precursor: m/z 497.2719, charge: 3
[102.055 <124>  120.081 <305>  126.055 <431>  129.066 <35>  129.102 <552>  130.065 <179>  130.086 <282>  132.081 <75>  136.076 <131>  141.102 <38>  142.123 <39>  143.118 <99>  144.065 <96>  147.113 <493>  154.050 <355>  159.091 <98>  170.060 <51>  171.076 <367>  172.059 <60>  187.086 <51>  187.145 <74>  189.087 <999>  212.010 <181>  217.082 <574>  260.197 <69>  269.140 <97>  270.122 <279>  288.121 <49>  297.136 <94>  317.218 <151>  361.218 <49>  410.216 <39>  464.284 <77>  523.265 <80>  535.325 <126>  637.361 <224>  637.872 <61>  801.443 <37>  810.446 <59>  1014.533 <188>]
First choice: SEAVREPSVAFGIK
How sure: firm, 99%
Molecular formula: C66H108N18O21 | Monoisotopic mass: 1488.7936 Da | Precursor mass error: +0.2 ppm | Cleavages seen: 8 of 13 | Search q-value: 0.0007 | Species: Bacillus subtilis | Observed mass: 1488.794 Da
Annotated peaks: 102.055 imm(E), 120.081 imm(F), 129.102 y_1-H2O, 130.086 y_1-NH3, 147.113 y_1, 189.087 a_2, 217.082 b_2, 260.197 y_2, 288.121 b_3, 317.218 y_3, 361.218 y_7++, 464.284 y_4, 535.325 y_5, 637.361 y_12++, 801.443 y_8-NH3

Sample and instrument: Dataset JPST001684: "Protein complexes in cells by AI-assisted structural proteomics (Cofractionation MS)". The sample comes from Bacillus subtilis subsp. subtilis str. 168. The enzyme used for digestion was trypsin. For these measurements the instrument was Q Exactive.